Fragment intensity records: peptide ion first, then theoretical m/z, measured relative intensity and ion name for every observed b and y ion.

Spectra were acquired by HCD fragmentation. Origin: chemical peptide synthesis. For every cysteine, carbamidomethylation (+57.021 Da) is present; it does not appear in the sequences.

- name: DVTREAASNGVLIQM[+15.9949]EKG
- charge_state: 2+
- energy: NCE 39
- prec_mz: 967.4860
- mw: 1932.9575
- (204.134,72) = y2
- (215.103,11) = b2
- (333.177,13) = y3
- (472.251,14) = b4
- (480.212,19) = y4
- (501.236,55) = b10²⁺
- (601.294,14) = b5
- (672.331,13) = b6
- (743.368,23) = b7
- (830.400,13) = b8
- (944.443,14) = b9
- (1001.465,100) = b10
- (1100.533,72) = b11
- (1213.617,61) = b12
- (1326.701,13) = b13
- (1454.760,7) = b14
END

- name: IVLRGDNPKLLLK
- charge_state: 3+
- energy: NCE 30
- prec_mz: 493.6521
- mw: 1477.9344
- (147.113,24) = y1
- (187.144,11) = y3²⁺
- (213.160,10) = b2
- (260.197,12) = y2
- (356.260,4) = y6²⁺
- (373.281,5) = y3
- (413.281,26) = y7²⁺
- (486.365,8) = y4
- (497.296,4) = b9²⁺
- (553.838,5) = b10²⁺
- (577.356,3) = y10²⁺
- (610.380,4) = b11²⁺
- (633.898,100) = y11²⁺
- (654.393,41) = b6
- (683.432,74) = y12²⁺
- (825.556,11) = y7
- (993.584,2) = b9
- (997.604,1) = y9
- (1106.668,2) = b10
- (1219.752,1) = b11
END

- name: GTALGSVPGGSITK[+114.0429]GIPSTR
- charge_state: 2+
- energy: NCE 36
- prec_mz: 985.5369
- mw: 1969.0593
- (159.076,1) = b2
- (175.119,2) = y1
- (230.114,3) = b3
- (343.198,2) = b4
- (400.219,1) = b5
- (460.251,21) = y4
- (487.251,1) = b6
- (573.336,2) = y5
- (630.357,9) = y6
- (692.881,5) = y13²⁺
- (872.495,4) = y7
- (973.543,8) = y8
- (1086.627,3) = y9
- (1173.659,3) = y10
- (1230.680,3) = y11
- (1287.702,8) = y12
- (1340.717,4) = b14
- (1384.754,100) = y13
- (1483.823,4) = y14
- (1570.855,3) = y15
- (1627.876,6) = y16
END